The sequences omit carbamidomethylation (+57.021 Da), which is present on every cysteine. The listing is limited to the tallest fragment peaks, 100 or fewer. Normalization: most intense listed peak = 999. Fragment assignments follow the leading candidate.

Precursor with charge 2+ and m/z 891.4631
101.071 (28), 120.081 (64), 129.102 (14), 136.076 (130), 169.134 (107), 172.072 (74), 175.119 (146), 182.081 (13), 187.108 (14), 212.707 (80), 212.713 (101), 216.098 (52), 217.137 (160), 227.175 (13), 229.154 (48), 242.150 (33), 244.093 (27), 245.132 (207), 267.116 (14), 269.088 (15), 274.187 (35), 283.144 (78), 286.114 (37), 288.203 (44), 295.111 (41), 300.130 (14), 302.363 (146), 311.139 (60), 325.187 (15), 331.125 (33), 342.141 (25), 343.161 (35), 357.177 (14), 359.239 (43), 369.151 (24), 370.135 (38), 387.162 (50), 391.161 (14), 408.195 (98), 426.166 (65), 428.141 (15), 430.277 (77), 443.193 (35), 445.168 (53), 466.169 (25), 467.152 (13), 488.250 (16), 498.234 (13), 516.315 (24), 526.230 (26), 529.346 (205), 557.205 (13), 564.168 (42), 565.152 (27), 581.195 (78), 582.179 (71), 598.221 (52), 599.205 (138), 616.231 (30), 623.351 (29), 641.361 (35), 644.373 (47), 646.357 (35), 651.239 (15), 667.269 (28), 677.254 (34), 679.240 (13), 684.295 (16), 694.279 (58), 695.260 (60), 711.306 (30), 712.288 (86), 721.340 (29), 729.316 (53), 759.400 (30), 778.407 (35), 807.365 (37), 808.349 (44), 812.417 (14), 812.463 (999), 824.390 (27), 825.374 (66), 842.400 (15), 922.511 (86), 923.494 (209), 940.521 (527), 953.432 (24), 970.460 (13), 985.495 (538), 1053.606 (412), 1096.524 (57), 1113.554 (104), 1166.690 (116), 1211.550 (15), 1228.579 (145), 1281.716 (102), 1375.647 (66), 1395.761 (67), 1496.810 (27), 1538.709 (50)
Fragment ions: 101.071: immonium Q, 172.072: b2, 175.119: y1, 216.098: int(NT), 227.175: int(LI), 242.150: int(IQ), 269.088: b3-NH3, 286.114: b3, 288.203: y2, 331.125: int(TND), 343.161: int(NDL), 357.177: int(ADVA), 359.239: y3, 369.151: b4-H2O, 370.135: b4-NH3, 387.162: b4, 430.277: y4, 445.168: int(NTND), 529.346: y5, 598.221: b6-H2O, 599.205: b6-NH3, 616.231: b6, 641.361: y12 2+, 644.373: y6, 711.306: b7-H2O, 712.288: b7-NH3, 729.316: b7, 812.463: y8, 824.390: b8-H2O, 825.374: b8-NH3, 842.400: b8, 922.511: y9-H2O, 923.494: y9-NH3, 940.521: y9, 953.432: b9-NH3, 970.460: b9, 1053.606: y10, 1166.690: y11, 1281.716: y12, 1395.761: y13, 1496.810: y14
Candidate: GNNTNDLIQPADVAALR
Probability correct: 0.99
PTMs: none | Calculated monoisotopic mass: 1780.9068 Da | Explained intensity: 55% | Backbone bonds with an ion: 14 of 16 | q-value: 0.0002 | Observed mass: 1780.912 Da | Order taken from the database: G1-N2, P10-A11

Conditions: Material from Legionella pneumophila was analysed. Proteolytic enzyme: trypsin. Tandem mass spectra were obtained on Q Exactive by means of HCD fragmentation.